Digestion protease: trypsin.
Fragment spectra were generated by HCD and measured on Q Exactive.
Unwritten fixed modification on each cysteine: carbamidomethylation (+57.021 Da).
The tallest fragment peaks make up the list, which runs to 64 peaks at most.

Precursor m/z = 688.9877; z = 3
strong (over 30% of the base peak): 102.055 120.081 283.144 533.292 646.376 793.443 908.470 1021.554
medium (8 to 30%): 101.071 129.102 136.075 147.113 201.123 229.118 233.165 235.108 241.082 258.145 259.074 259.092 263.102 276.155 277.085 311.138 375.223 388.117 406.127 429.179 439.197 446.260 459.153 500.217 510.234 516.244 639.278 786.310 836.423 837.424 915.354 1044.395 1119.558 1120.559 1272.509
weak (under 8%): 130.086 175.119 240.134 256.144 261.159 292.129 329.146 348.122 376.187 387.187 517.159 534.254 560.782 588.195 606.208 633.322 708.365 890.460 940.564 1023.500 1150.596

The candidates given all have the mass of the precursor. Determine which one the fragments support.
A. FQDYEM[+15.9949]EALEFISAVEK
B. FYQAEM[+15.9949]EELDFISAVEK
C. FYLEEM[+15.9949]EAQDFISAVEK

B, that is, FYQAEM[+15.9949]EELDFISAVEK. Count of matched b and y ions: 8 for A, 18 for B and 10 for C.

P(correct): 0.99
Interpreted peaks:
y1 147.113
y2 276.155
y3 375.223
y4 446.260
y5 533.292
y6 646.376
y7 793.443
y8 908.470
y9 1021.554
y10 1150.596
b2 311.138
b3 439.197
b4 510.234
b5 639.278
b6 786.310
b7 915.354
b8 1044.395
b10 1272.509
y1-H2O 129.102
y1-NH3 130.086
y2-H2O 258.145
y8-H2O 890.460
a2 283.144
internal-IS 201.123
internal-LD 229.118
internal-FI-CO 233.165
internal-DF-CO 235.108
internal-EE-H2O 241.082
internal-EM[+15.9949]-H2O 259.074
internal-EE 259.092
internal-FI 261.159
internal-DF 263.102
internal-EM[+15.9949] 277.085
internal-YQ 292.129
internal-QAE 329.146
internal-AEM[+15.9949] 348.122
internal-LDF 376.187
internal-SAVE 387.187
internal-EM[+15.9949]E-H2O 388.117
internal-EM[+15.9949]E 406.127
Q immonium 101.071
E immonium 102.055
F immonium 120.081
Y immonium 136.075